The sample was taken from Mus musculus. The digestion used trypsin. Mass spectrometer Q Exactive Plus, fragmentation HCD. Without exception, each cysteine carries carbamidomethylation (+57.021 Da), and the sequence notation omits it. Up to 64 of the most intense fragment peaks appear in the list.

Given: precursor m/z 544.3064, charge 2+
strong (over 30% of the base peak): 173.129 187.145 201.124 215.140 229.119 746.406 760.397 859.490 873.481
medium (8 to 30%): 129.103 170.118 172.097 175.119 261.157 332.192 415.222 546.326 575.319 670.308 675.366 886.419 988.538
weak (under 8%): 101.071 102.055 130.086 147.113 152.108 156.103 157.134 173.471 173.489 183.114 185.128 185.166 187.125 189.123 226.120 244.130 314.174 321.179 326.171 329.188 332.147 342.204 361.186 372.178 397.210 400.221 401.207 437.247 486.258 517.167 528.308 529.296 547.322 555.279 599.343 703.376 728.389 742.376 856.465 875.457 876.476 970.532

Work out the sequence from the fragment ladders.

The neutral mass of the precursor (m/z 544.3064, 2+) is 1086.598 Da.

From a start of water plus a proton (19.018), the y ions read from the C-terminal end:
y1 147.113: +128.095 = K
y2 261.157: +114.044 = N
y3 332.192: +71.035 = A
y(n) 546.326: +214.134 = possibly L/I + T
y(n) 675.366: +129.040 = E
y(n) 746.406: +71.040 = A
y(n) 859.490: +113.084 = L/I
y(n) 988.538: +129.048 = E
Gap between the last y ion and the whole peptide (MH+): 99.07 = V

Stepping through the b ions from the N-terminus, beginning from a proton (1.007):
b2 229.119: +228.112 = possibly D + L/I, or E + V, or M + P
b3 342.204: +113.085 = L/I

From these steps alone: VELAE<gap 214.134>ANK. I and L are not distinguished.

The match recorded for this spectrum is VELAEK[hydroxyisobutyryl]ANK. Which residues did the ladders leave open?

214.134: K[hydroxyisobutyryl], 214.132 by calculation
Calculated mass 1086.592 Da; observed 1086.598 Da.

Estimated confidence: 90%
Marked peaks:
* 102.06 = immonium E
* 129.10 = y1-H2O
* 130.09 = y1-NH3
* 147.11 = y1
* 201.12 = a2
* 229.12 = b2
* 244.13 = y2-NH3
* 261.16 = y2
* 314.17 = int(ELA)
* 329.19 = y5-H2O++
* 332.19 = y3
* 342.20 = b3
* 397.21 = int(AEK[hydroxyisobutyryl]-H2O)
* 400.22 = int(K[hydroxyisobutyryl]AN)
* 415.22 = int(AEK[hydroxyisobutyryl])
* 486.26 = y8-NH3++
* 528.31 = int(LAEK[hydroxyisobutyryl])
* 529.30 = y4-NH3
* 546.33 = y4
* 675.37 = y5
* 728.39 = y6-H2O
* 746.41 = y6
* 859.49 = y7
* 970.53 = y8-H2O
* 988.54 = y8